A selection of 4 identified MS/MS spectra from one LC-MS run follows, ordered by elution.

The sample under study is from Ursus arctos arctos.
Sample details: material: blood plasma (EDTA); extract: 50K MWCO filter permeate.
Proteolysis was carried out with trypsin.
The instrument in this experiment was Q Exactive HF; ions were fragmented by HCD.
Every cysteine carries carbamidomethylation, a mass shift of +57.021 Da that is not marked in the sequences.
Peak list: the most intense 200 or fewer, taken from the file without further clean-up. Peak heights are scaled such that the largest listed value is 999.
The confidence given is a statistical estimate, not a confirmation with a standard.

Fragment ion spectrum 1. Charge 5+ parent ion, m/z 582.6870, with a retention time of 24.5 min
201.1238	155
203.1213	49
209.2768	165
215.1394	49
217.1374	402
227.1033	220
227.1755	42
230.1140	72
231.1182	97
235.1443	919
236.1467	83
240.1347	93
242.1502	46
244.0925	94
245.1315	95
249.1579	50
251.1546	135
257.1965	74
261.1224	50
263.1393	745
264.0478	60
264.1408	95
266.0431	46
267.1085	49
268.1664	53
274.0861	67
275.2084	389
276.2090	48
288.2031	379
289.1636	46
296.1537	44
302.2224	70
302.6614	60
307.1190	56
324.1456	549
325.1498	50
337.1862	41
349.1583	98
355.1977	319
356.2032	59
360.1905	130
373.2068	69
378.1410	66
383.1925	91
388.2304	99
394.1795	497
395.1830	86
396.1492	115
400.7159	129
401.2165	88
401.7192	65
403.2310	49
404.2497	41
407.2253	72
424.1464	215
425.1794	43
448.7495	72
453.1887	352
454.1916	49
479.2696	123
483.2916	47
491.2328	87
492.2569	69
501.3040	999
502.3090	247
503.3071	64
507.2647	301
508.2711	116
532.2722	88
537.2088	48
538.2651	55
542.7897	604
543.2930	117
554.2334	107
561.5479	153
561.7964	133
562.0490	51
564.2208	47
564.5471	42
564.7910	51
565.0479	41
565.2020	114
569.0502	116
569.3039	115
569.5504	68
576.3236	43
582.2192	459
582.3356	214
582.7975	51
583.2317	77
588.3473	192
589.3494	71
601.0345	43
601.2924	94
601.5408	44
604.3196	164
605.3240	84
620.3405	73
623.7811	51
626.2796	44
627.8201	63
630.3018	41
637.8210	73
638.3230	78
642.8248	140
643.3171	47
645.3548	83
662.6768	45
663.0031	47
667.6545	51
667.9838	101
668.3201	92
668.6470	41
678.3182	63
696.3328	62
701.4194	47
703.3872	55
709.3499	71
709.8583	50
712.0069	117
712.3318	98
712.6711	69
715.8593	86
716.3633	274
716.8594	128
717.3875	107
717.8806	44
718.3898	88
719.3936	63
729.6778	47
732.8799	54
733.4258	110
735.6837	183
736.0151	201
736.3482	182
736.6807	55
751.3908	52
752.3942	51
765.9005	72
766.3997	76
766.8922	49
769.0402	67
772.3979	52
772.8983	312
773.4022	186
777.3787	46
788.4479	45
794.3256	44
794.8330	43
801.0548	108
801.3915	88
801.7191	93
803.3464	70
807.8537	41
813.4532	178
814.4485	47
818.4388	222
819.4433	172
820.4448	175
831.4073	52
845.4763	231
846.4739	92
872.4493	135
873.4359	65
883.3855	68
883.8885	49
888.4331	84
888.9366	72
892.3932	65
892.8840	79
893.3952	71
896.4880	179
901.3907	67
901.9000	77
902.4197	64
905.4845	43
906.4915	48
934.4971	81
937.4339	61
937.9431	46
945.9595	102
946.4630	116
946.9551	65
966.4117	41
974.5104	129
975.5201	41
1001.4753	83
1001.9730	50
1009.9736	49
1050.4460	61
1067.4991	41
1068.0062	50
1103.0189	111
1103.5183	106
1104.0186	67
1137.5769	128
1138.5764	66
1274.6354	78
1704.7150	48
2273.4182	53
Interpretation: YVMLPVADQDNCVKHYEGSTVPEKK via the M+2 peak (secure, 98%)
Peak identities: {"275.2084": "y2", "404.2497": "y3", "501.3040": "y4", "251.1546": "y4^2", "701.4194": "y6", "788.4479": "y7", "845.4763": "y8", "974.5104": "y9", "1137.5769": "y10", "569.3039": "y10^2", "1274.6354": "y11", "637.8210": "y11^2", "751.3908": "y13^2", "831.4073": "y14^2", "888.4331": "y15^2", "945.9595": "y16^2", "1009.9736": "y17^2", "1067.4991": "y18^2", "712.0069": "y18^3", "1103.0189": "y19^2", "735.6837": "y19^3", "801.0548": "y21^3", "263.1393": "b2", "394.1795": "b3", "507.2647": "b4", "604.3196": "b5", "703.3872": "b6", "257.1965": "y2-H2O", "483.2916": "y4-H2O", "242.1502": "y4-H2O^2", "937.4339": "y16-NH3^2", "1001.4753": "y17-NH3^2", "245.1315": "b2-H2O", "235.1443": "a2", "479.2696": "a4", "576.3236": "a5", "268.1664": "internal PVA", "337.1862": "internal PEK-H2O", "355.1977": "internal PEK", "383.1925": "internal PVAD", "626.2796": "internal PVADQD", "236.1467": "a2 13C", "264.1408": "b2 13C", "276.2090": "y2 13C", "356.2032": "internal PEK 13C", "395.1830": "b3 13C", "502.3090": "y4 13C", "508.2711": "b4 13C", "605.3240": "b5 13C", "638.3230": "y11^2 13C", "736.0151": "y19^3 13C", "736.3482": "y19^3 13C2", "736.6807": "y19^3 13C3", "801.3915": "y21^3 13C", "801.7191": "y21^3 13C2", "846.4739": "y8 13C", "888.9366": "y15^2 13C", "937.9431": "y16-NH3^2 13C", "946.4630": "y16^2 13C", "975.5201": "y9 13C", "1001.9730": "y17-NH3^2 13C", "1068.0062": "y18^2 13C", "1103.5183": "y19^2 13C", "1104.0186": "y19^2 13C2", "1138.5764": "y10 13C"}

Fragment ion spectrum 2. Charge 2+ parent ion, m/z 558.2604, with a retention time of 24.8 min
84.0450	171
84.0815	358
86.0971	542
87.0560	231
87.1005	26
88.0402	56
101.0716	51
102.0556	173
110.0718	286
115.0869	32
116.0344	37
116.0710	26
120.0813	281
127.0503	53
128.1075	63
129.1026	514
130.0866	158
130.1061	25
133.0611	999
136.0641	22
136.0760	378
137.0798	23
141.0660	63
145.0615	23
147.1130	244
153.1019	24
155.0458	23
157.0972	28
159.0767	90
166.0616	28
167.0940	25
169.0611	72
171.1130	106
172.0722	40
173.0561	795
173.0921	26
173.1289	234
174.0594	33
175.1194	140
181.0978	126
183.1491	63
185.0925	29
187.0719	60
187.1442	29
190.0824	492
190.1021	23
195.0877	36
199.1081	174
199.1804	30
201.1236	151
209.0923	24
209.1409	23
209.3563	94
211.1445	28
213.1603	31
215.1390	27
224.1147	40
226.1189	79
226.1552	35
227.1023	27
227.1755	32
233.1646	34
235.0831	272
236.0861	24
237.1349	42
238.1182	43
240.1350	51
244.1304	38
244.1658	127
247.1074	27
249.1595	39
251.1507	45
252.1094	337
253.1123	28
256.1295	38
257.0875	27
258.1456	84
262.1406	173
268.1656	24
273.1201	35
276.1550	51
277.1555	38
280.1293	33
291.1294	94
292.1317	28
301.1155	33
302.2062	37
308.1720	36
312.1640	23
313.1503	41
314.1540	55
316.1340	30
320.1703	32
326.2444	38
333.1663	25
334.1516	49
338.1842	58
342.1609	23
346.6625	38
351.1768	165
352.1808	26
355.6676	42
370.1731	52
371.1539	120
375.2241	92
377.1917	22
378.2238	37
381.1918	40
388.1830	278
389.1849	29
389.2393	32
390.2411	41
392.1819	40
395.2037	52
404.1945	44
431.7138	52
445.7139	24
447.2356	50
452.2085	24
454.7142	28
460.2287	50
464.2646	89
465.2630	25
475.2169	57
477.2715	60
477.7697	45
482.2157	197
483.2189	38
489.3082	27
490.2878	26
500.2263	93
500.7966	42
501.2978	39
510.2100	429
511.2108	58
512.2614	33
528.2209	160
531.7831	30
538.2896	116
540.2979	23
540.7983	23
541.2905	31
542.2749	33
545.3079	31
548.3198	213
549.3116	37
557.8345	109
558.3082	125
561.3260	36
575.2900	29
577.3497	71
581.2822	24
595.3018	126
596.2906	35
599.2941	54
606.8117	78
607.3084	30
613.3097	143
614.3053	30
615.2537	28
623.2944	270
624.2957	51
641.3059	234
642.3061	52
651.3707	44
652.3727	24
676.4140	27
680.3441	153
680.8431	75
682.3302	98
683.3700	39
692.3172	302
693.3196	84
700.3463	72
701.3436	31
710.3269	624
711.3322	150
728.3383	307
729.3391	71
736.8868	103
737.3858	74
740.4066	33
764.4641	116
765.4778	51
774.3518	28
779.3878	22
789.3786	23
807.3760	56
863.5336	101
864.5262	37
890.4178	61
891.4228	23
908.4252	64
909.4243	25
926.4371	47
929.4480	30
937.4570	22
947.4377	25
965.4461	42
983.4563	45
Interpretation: EGFGHLSPTGN (secure, 99%)
Peak identities: {"133.0611": "y1", "190.0824": "y2", "291.1294": "y3", "388.1830": "y4", "475.2169": "y5", "929.4480": "y9", "187.0719": "b2", "528.2209": "b5", "641.3059": "b6", "728.3383": "b7", "926.4371": "b9", "983.4563": "b10", "116.0344": "y1-NH3", "172.0722": "y2-H2O", "173.0561": "y2-NH3", "273.1201": "y3-H2O", "370.1731": "y4-H2O", "371.1539": "y4-NH3", "169.0611": "b2-H2O", "510.2100": "b5-H2O", "623.2944": "b6-H2O", "710.3269": "b7-H2O", "355.6676": "b7-H2O^2", "807.3760": "b8-H2O", "404.1945": "b8-H2O^2", "908.4252": "b9-H2O", "454.7142": "b9-H2O^2", "965.4461": "b10-H2O", "102.0556": "a1", "159.0767": "a2", "500.2263": "a5", "613.3097": "a6", "700.3463": "a7", "157.0972": "internal SP-CO", "167.0940": "internal GH-CO", "171.1130": "internal PT-CO", "173.1289": "internal LS-CO", "181.0978": "internal PT-H2O", "185.0925": "internal SP", "195.0877": "internal GH", "199.1081": "internal PT", "201.1236": "internal LS", "238.1182": "internal PTG-H2O", "251.1507": "internal HL", "256.1295": "internal PTG", "308.1720": "internal GHL", "320.1703": "internal HLS-H2O", "338.1842": "internal HLS", "395.2037": "internal GHLS", "84.0450": "E-H2O immonium", "86.0971": "L/I immonium", "87.0560": "N immonium", "110.0718": "H immonium", "120.0813": "F immonium", "87.1005": "L/I immonium 13C", "174.0594": "y2-NH3 13C", "292.1317": "y3 13C", "389.1849": "y4 13C", "511.2108": "b5-H2O 13C", "624.2957": "b6-H2O 13C", "642.3061": "b6 13C", "701.3436": "a7 13C", "711.3322": "b7-H2O 13C", "729.3391": "b7 13C", "909.4243": "b9-H2O 13C"}

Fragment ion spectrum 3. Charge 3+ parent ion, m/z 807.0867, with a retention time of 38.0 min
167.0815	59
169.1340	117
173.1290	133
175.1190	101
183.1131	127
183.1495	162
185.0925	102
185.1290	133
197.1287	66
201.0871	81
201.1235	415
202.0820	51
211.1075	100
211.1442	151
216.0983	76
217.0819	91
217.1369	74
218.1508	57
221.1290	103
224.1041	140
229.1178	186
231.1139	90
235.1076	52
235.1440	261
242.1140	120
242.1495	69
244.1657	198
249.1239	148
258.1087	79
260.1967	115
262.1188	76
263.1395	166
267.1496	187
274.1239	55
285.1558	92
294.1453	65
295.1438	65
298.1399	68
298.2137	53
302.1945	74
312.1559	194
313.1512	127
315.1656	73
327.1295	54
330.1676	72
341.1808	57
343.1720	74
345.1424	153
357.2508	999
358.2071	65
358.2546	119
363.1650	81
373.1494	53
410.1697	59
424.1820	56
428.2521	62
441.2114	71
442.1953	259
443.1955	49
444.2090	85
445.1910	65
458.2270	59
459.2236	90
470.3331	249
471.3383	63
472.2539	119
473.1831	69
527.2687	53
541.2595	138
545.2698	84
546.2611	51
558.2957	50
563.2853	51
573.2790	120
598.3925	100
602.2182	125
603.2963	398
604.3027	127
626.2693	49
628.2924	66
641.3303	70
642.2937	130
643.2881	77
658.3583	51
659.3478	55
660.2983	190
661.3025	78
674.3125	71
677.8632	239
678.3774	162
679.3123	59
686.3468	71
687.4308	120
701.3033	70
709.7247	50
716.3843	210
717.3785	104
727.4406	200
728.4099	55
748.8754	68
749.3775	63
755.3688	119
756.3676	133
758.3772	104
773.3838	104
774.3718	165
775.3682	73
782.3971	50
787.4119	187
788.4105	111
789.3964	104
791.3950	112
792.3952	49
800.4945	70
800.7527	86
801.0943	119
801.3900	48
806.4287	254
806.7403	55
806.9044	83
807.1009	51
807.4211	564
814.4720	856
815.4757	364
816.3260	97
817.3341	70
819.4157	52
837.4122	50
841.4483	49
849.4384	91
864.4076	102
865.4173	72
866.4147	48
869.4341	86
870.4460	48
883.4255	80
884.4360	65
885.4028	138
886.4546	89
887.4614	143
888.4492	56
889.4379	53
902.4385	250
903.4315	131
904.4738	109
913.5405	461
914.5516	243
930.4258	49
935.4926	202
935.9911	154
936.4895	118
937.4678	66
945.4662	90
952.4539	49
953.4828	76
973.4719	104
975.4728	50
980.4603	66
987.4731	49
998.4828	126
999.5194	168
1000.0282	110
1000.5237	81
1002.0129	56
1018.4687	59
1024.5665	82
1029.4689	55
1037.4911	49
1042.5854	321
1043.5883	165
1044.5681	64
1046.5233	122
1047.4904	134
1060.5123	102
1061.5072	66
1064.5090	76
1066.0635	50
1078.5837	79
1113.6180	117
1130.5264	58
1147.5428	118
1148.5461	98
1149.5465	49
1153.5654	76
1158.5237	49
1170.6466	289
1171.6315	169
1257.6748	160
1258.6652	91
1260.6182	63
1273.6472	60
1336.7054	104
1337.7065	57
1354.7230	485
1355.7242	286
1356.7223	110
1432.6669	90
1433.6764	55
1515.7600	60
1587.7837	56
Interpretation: EVTFNSLLCPSGAEVSEQLPLK via the M+1 peak (probable, 90%)
Peak identities: {"260.1967": "y2", "357.2508": "y3", "470.3331": "y4", "598.3925": "y5", "727.4406": "y6", "814.4720": "y7", "913.5405": "y8", "1042.5854": "y9", "1113.6180": "y10", "1170.6466": "y11", "1257.6748": "y12", "1354.7230": "y13", "677.8632": "y13^2", "229.1178": "b2", "330.1676": "b3", "791.3950": "b7", "904.4738": "b8", "1064.5090": "b9", "1024.5665": "y9-H2O", "1336.7054": "y13-H2O", "748.8754": "y14-H2O^2", "211.1075": "b2-H2O", "312.1559": "b3-H2O", "459.2236": "b4-H2O", "573.2790": "b5-H2O", "660.2983": "b6-H2O", "773.3838": "b7-H2O", "774.3718": "b7-NH3", "886.4546": "b8-H2O", "887.4614": "b8-NH3", "1047.4904": "b9-NH3", "201.1235": "a2", "800.7527": "p-H2O^3", "167.0815": "internal PS-H2O", "183.1495": "internal LP-CO", "185.0925": "internal PS", "201.0871": "internal AE", "202.0820": "internal NS", "211.1442": "internal LP", "216.0983": "internal SGA", "217.0819": "internal SE", "221.1290": "internal TF-CO", "224.1041": "internal PSG-H2O", "231.1139": "internal TF-H2O", "242.1140": "internal PSG", "242.1495": "internal QL", "249.1239": "internal TF", "258.1087": "internal EQ", "262.1188": "internal FN", "274.1239": "internal LC", "313.1512": "internal PSGA", "315.1656": "internal NSL", "327.1295": "internal SEQ-H2O", "345.1424": "internal SEQ", "363.1650": "internal TFN", "428.2521": "internal NSLL", "442.1953": "internal PSGAE", "444.2090": "internal VSEQ", "445.1910": "internal EVSE", "458.2270": "internal SEQL", "541.2595": "internal PSGAEV", "358.2546": "y3 13C", "443.1955": "internal PSGAE 13C", "471.3383": "y4 13C", "661.3025": "b6-H2O 13C", "749.3775": "y14-H2O^2 13C", "775.3682": "b7-NH3 13C", "792.3952": "b7 13C", "801.0943": "p-H2O^3 13C", "815.4757": "y7 13C", "914.5516": "y8 13C", "1043.5883": "y9 13C", "1337.7065": "y13-H2O 13C", "1355.7242": "y13 13C", "1356.7223": "y13 13C2"}

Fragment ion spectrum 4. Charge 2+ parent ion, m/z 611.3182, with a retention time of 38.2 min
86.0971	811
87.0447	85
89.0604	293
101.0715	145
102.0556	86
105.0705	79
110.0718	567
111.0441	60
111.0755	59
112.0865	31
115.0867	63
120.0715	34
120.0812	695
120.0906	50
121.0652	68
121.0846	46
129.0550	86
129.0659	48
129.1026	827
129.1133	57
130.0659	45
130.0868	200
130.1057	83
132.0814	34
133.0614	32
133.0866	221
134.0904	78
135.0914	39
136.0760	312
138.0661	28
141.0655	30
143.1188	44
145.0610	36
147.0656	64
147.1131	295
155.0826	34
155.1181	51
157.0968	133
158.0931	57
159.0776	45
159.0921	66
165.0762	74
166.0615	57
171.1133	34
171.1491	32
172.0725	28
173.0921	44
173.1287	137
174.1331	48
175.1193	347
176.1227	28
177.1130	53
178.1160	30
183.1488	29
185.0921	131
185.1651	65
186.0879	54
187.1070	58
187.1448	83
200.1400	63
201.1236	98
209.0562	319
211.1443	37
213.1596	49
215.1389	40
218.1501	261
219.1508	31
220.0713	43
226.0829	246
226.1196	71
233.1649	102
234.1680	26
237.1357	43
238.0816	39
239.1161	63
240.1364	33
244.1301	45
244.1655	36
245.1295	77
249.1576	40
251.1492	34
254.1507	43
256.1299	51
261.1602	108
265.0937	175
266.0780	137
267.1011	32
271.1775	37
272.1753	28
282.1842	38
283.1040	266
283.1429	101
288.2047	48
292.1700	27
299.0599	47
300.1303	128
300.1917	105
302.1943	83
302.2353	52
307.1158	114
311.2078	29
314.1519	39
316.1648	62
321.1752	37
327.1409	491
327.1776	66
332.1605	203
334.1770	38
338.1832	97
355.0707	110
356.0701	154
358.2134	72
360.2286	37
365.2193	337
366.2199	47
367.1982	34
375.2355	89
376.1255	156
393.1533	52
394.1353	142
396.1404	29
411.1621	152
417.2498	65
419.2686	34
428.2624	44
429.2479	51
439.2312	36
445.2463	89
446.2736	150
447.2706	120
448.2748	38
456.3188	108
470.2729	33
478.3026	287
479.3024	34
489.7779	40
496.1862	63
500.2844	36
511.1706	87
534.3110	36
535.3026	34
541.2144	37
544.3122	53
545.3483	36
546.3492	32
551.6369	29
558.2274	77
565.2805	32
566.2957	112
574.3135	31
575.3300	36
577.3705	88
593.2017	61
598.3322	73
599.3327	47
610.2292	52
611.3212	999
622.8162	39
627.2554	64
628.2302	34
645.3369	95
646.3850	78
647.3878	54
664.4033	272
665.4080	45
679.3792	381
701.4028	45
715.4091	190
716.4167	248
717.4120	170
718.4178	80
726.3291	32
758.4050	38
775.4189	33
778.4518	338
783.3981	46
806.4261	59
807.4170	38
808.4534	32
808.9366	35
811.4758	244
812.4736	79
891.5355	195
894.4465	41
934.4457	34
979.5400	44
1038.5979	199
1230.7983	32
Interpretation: QD(-18.01)GQFSVLFAK (probable, 90%)
Peak identities: {"147.1131": "y1", "218.1501": "y2", "365.2193": "y3", "478.3026": "y4", "577.3705": "y5", "664.4033": "y6", "811.4758": "y7", "470.2729": "y8^2", "226.0829": "b2", "283.1040": "b3", "411.1621": "b4", "558.2274": "b5", "129.1026": "y1-H2O", "130.0868": "y1-NH3", "200.1400": "y2-H2O", "201.1236": "y2-NH3", "489.7779": "y9-H2O^2", "209.0562": "b2-NH3", "265.0937": "b3-H2O", "266.0780": "b3-NH3", "393.1533": "b4-H2O", "394.1353": "b4-NH3", "627.2554": "b6-H2O", "628.2302": "b6-NH3", "101.0715": "a1", "611.3212": "p^2", "300.1917": "internal SVL", "316.1648": "internal FSV-H2O", "334.1770": "internal FSV", "360.2286": "internal VLF", "86.0971": "L/I immonium", "120.0812": "F immonium", "121.0846": "F immonium 13C", "219.1508": "y2 13C", "366.2199": "y3 13C", "479.3024": "y4 13C", "665.4080": "y6 13C", "812.4736": "y7 13C"}